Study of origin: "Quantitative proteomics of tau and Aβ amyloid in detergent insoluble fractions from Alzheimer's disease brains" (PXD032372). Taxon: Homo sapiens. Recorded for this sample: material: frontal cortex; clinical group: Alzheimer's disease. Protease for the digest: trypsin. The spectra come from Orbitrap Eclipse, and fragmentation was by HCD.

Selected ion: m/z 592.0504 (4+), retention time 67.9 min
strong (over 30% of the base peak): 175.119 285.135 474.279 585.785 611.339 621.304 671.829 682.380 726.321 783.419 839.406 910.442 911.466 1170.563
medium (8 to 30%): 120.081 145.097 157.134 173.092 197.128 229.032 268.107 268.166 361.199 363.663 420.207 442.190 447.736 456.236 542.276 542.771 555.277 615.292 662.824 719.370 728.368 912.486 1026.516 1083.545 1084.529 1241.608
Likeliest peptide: FHPSEQLALTASGDQTAHIWR
Conf.: confident
Modified residues: none
Monoisotopic mass: 2364.1611 Da
Explained intensity: 84%
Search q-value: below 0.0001
Protein match: WD repeat-containing protein 37 (WDR37, Q9Y2I8)
Location: 207-227
Residues the ladder does not order: P3-Q6, D14-Q15
Fragment ions: 175.119: y1, 361.199: y2, 474.279: y3, 611.339: y4, 682.380: y5, 783.419: y6, 1026.516: y8, 1083.545: y9, 542.276: y9²⁺, 1170.563: y10, 585.785: y10²⁺, 1241.608: y11, 621.304: y11²⁺, 671.829: y12²⁺, 728.368: y13²⁺, 555.277: y20⁴⁺, 285.135: b2, 726.321: b6, 363.663: b6²⁺, 839.406: b7, 420.207: b7²⁺, 910.442: b8, 447.736: y7-NH3²⁺, 662.824: y12-H2O²⁺, 719.370: y13-H2O²⁺, 145.097: internal-TA-CO, 173.092: internal-TA, 442.190: internal-PSEQ, 120.081: imm. F